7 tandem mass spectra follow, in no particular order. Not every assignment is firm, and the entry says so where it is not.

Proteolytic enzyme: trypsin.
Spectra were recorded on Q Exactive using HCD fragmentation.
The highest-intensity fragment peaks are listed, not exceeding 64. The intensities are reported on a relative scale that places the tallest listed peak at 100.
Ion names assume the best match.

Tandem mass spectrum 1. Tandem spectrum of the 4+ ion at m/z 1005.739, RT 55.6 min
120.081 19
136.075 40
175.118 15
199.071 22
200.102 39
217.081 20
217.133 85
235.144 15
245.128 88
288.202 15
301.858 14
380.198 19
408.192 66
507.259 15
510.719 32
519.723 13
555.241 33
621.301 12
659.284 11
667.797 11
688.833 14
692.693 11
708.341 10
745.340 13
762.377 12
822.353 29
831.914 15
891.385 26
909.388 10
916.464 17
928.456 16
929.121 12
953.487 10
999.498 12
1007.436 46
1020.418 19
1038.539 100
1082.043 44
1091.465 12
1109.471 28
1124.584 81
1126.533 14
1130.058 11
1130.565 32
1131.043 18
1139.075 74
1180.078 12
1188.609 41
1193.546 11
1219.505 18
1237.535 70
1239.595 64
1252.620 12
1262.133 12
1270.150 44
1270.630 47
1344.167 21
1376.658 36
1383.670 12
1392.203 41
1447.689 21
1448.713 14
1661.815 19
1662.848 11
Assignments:
* 120.08 = imm. F
* 136.08 = imm. Y
* 175.12 = y1
* 199.07 = internal SE-H2O
* 200.10 = internal AQ
* 217.08 = internal SE
* 217.13 = internal PF-CO
* 245.13 = internal PF
* 288.20 = y2
* 408.19 = internal PFY
* 507.26 = internal PFYV
* 621.30 = internal PFYVN
* 688.83 = y12++
* 692.69 = y19+++
* 822.35 = b9
* 891.39 = b10-H2O
* 909.39 = b10
* 916.46 = y17++
* 928.46 = y25+++
* 1020.42 = b11-H2O
* 1038.54 = y19++
* 1082.04 = y20++
* 1091.47 = b12-H2O
* 1109.47 = b12
* 1124.58 = y10
* 1130.06 = y21-H2O++
* 1130.57 = y21-NH3++
* 1139.08 = y21++
* 1180.08 = y22-NH3++
* 1188.61 = y22++
* 1219.51 = b13-H2O
* 1237.54 = b13
* 1239.60 = y11
* 1270.15 = y23++
* 1376.66 = y12
* 1383.67 = y25-NH3++
* 1392.20 = y25++
* 1447.69 = y13
* 1661.82 = y15
Top candidate: YPTAGSSSASEAQPFYVNSPFGITLAHN[+0.9840]GNLTNAHELR, fair / YPTAGSSSASEAQPFYVNSPFGLTLAHN[+0.9840]GNLTNAHELR, speculative
The I/L forms fit the peaks equally well.

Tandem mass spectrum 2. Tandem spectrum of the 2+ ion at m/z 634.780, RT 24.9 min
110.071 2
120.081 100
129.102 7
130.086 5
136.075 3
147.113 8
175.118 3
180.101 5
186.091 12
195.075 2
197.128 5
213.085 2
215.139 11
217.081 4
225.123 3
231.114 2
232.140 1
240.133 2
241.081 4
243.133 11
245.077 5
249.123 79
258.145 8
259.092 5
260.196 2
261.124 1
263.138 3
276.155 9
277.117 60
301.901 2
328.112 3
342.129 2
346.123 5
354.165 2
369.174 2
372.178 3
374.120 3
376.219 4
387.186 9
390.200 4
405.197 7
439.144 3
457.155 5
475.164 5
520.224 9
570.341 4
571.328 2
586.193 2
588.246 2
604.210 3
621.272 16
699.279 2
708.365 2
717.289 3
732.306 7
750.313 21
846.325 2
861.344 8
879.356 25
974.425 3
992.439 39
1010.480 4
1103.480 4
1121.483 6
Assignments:
* 120.08 = imm. F
* 129.10 = y1-H2O
* 130.09 = y1-NH3
* 147.11 = y1
* 215.14 = internal EL-CO
* 217.08 = internal TD
* 225.12 = internal EL-H2O
* 241.08 = internal EE-H2O
* 243.13 = internal EL
* 245.08 = internal DE
* 249.12 = a2
* 258.15 = y2-H2O
* 259.09 = internal EE
* 276.16 = y2
* 277.12 = b2
* 328.11 = internal ETD-H2O
* 346.12 = internal ETD
* 354.17 = internal ELE-H2O
* 372.18 = internal ELE
* 374.12 = internal DEE
* 387.19 = y3-H2O
* 390.20 = b3
* 405.20 = y3
* 475.16 = internal EETD
* 520.22 = y4
* 621.27 = y5
* 732.31 = y6-H2O
* 750.31 = y6
* 861.34 = y7-H2O
* 879.36 = y7
* 974.43 = y8-H2O
* 992.44 = y8
* 1103.48 = y9-H2O
* 1121.48 = y9
Top candidate: FELEETDEEK, firm
Calculated mass: 1267.5456 Da | Share of listed intensity explained: 85%

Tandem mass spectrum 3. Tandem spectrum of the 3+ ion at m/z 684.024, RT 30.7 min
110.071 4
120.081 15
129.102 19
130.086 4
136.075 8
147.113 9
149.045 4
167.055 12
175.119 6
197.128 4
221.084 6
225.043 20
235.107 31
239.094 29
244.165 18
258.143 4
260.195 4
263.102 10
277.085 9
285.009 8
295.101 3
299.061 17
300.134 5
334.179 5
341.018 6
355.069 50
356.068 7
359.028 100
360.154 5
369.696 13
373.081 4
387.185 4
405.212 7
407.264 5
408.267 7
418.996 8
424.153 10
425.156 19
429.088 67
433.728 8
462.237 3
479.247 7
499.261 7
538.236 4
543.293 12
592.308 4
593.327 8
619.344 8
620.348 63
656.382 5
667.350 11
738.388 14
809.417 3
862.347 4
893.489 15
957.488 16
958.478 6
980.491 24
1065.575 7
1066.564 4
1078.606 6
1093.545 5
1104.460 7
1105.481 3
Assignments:
* 129.10 = y1-H2O
* 130.09 = y1-NH3
* 147.11 = y1
* 244.17 = y2
* 334.18 = b7++
* 369.70 = b8++
* 405.21 = b9++
* 433.73 = b10++
* 462.24 = b11++
* 479.25 = y8++
* 499.26 = b5
* 543.29 = y4
* 656.38 = y5
* 667.35 = b7
* 738.39 = b8
* 809.42 = b9
* 893.49 = y8-CH4SO
* 957.49 = y8
* 980.49 = b12
Top candidate: RAEAAPAAAGGGLPGM[+15.9949]LPW[+15.9949]PK, tentative / RAEAAPAAAGGGLP[+15.9949]GMLPW[+15.9949]PK, speculative
The fragments leave the site open.

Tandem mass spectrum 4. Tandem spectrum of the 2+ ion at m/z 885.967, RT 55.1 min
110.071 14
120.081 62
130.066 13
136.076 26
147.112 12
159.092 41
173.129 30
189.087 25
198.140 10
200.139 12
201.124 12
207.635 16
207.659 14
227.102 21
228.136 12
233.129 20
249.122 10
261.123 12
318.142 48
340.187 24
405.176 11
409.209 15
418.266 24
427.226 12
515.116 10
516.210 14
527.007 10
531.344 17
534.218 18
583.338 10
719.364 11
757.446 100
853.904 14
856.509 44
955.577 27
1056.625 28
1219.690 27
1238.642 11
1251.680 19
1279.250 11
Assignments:
* 120.08 = imm. F
* 136.08 = imm. Y
* 147.11 = y1
* 189.09 = b2
* 200.14 = y2-H2O
* 201.12 = y2-NH3
* 227.10 = internal PE
* 249.12 = internal TF
* 318.14 = b3-H2O
* 340.19 = internal PEI
* 405.18 = b4-H2O
* 418.27 = y4
* 531.34 = y5
* 534.22 = b5-H2O
* 757.45 = y7
* 856.51 = y8
* 955.58 = y9
* 1056.63 = y10
* 1219.69 = y11
Top candidate: STFSEYTVVPEISLAK, firm
Calculated mass: 1769.9087 Da | Share of listed intensity explained: 63%

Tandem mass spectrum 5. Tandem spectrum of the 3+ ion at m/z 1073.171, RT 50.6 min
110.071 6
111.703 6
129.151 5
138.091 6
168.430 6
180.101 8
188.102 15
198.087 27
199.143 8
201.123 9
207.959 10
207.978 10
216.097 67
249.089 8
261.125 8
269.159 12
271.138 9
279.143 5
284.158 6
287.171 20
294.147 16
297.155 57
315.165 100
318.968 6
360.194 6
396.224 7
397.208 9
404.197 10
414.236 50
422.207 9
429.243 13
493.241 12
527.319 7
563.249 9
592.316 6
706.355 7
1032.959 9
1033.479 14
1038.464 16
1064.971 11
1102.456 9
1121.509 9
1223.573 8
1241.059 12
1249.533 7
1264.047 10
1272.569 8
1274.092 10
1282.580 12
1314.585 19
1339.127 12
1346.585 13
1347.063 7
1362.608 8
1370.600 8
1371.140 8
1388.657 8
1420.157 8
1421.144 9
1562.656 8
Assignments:
* 110.07 = imm. H
* 188.10 = a2
* 198.09 = b2-H2O
* 199.14 = internal VV
* 201.12 = internal TV
* 216.10 = b2
* 249.09 = internal M[+15.9949]T
* 261.13 = y2-NH3
* 287.17 = a3
* 297.16 = b3-H2O
* 315.17 = b3
* 360.19 = internal VIM[+15.9949]
* 396.22 = b4-H2O
* 397.21 = b4-NH3
* 414.24 = b4
* 527.32 = b5
* 1064.97 = y18++
* 1102.46 = y9
* 1121.51 = y19++
* 1223.57 = b22-H2O++
* 1249.53 = y10
* 1264.05 = y22-NH3++
* 1272.57 = y22++
* 1362.61 = b24-NH3++
* 1371.14 = b24++
Top candidate: NTVVIM[+15.9949]TSNLGSDLIQEHFGQM[+31.9898]NYAQMK, speculative / NTVVIM[+15.9949]TSNLGSDLIQEHFGQMNYAQM[+31.9898]K, speculative / NTVVIMTSNLGSDLIQEHFGQM[+31.9898]NYAQM[+15.9949]K, speculative
The fragments leave the site open.

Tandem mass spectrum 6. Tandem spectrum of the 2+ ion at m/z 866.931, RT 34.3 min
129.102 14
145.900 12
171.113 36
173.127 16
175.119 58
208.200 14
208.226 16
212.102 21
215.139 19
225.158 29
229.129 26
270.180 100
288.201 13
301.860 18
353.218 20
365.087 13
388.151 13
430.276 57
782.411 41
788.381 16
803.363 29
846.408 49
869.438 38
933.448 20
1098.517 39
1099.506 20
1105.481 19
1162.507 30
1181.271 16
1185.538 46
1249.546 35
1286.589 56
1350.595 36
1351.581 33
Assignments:
* 171.11 = b2
* 175.12 = y1
* 215.14 = internal LT
* 270.18 = b3
* 288.20 = y2
* 430.28 = y4
* 782.41 = y8-CH4SO
* 846.41 = y8
* 869.44 = b10-H2O
* 933.45 = y9
* 1098.52 = y12-CH4SO
* 1162.51 = y12
* 1249.55 = y13
* 1286.59 = y14-CH4SO
* 1350.60 = y14
Top candidate: IGVLTSGGDSPGM[+15.9949]N[+0.9840]AAIR, tentative / IGVLTSGGDSP[+15.9949]GMN[+0.9840]AAIR, tentative
The fragments leave the site open.

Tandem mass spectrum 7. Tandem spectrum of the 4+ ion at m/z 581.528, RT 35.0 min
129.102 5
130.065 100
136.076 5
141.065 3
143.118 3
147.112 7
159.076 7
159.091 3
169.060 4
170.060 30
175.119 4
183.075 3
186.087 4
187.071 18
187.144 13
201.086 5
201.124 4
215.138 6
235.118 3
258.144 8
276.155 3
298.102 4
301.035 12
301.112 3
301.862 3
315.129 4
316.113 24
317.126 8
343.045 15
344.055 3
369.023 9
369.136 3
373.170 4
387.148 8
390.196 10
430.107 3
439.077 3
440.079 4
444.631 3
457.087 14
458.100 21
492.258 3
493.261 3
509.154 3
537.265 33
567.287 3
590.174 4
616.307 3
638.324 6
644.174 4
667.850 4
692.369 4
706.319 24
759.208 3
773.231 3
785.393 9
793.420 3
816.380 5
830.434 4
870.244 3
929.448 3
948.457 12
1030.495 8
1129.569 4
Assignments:
* 175.12 = y1
* 492.26 = y4
* 667.85 = y12++
* 692.37 = y6
* 793.42 = y7
Top candidate: M[+15.9949]EEEPADGIPHGHITSLSVMR isolated at M+1, fair